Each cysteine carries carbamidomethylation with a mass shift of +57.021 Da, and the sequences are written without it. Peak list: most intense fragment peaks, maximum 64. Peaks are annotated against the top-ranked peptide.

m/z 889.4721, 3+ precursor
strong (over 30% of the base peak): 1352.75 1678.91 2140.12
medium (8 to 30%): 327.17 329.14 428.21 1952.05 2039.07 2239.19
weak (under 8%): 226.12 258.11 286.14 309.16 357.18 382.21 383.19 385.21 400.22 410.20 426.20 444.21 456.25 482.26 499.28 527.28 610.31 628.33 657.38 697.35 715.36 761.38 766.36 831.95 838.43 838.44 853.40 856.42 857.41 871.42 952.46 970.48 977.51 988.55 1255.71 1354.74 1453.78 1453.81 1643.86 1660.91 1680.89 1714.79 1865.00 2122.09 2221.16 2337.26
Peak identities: 761.38 y7, 988.55 y9, 1255.71 y12, 1352.75 y13, 1453.81 y14, 1678.91 y16, 1865.00 y18, 1952.05 y19, 2039.07 y20, 2140.12 y21, 2239.19 y22, 329.14 b4, 428.21 b5, 527.28 b6, 628.33 b7, 715.36 b8, 1660.91 y16-H2O, 2122.09 y21-H2O, 2221.16 y22-H2O, 410.20 b5-H2O, 610.31 b7-H2O, 697.35 b8-H2O, 871.42 b10-H2O, 970.48 b11-H2O, 400.22 a5, 499.28 a6, 226.12 internal PQ, 258.11 internal AAD, 286.14 internal ADV, 309.16 internal PQT-H2O, 327.17 internal PQT, 357.18 internal AADV, 385.21 internal ADVV
Candidate: AAADVVTSSSVPQTPPAVVKPSQSQSK
P(correct): 90%
Close rivals: none
Modifications: none
Formula: C114H192N32O41
Calculated mass: 2665.3923 Da
Intensity explained: 89%
Backbone bonds with an ion: 12 of 26
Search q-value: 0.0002
Neutral mass: 2665.394 Da

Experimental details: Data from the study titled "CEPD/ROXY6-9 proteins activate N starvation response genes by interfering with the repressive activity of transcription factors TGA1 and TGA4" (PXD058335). The biological material was derived from Arabidopsis thaliana. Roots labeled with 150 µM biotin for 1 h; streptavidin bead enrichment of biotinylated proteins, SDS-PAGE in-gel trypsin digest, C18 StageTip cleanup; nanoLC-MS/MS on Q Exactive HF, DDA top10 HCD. Recorded for this sample: strain: Col-0; material: root; treatment: biotin 150 µM, 1 h; extract: streptavidin pull-down of biotinylated proteins. The protease here was trypsin. Note that the instrument was Q Exactive HF. The peak lists were processed by MaxQuant, which moves fragments of known charge to their 1+ m/z.